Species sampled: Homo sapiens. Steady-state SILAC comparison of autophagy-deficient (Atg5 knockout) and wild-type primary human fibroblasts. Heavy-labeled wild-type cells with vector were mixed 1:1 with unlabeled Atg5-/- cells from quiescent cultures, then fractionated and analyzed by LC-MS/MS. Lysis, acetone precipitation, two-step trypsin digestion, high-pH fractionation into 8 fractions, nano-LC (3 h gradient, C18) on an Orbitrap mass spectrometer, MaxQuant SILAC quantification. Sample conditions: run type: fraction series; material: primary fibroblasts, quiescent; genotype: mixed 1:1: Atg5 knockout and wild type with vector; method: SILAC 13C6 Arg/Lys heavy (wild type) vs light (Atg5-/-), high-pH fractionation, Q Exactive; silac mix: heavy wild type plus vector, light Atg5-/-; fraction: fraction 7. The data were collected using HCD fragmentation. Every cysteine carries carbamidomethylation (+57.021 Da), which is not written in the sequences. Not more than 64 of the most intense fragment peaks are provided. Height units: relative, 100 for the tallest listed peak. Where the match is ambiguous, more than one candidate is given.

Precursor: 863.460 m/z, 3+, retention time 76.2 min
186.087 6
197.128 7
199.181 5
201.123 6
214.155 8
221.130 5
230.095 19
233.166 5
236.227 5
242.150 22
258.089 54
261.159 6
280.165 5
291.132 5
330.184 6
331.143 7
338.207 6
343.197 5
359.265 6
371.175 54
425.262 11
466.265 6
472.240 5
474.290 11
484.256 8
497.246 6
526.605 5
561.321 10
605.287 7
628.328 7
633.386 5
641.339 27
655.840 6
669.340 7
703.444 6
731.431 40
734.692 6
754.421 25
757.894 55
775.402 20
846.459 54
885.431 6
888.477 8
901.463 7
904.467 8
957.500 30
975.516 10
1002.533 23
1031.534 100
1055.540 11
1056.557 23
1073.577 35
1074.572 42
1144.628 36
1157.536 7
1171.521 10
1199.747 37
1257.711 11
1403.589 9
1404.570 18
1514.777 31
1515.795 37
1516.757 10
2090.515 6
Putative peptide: GIKDDVFLSVPCILGQN(+0.98)GISDLVK
Match probability: 0.99
Could also be: -
Molecular formula: C115H190N28O37S; Bonds covered: 13 of 23; Protein match: L-lactate dehydrogenase A chain (LDHA, P00338); Position in protein: 282-305; Precursor neutral mass: 2587.358 Da; Order not shown by the fragments: G1-V6, P11-C12, G15-Q16, G18-I19, L22-K24
Fragment assignments: 186.09: int(GQ); 197.13: int(VP); 201.12: int(LS); 230.10: int(PC-CO); 233.17: int(FL-CO); 258.09: int(PC); 261.16: int(FL); 359.27: y3; 371.18: int(PCI); 472.24: int(IKDD); 474.29: y4; 484.26: int(PCIL); 561.32: y5; 628.33: b6; 669.34: int(PCILGQ); 731.43: y7; 757.89: y14 2+; 775.40: b7; 846.46: y8; 888.48: b8; 957.50: b9-H2O; 975.52: b9; 1031.53: y10; 1056.56: b10-H2O; 1074.57: b10; 1144.63: y11; 1257.71: y12; 1514.78: y14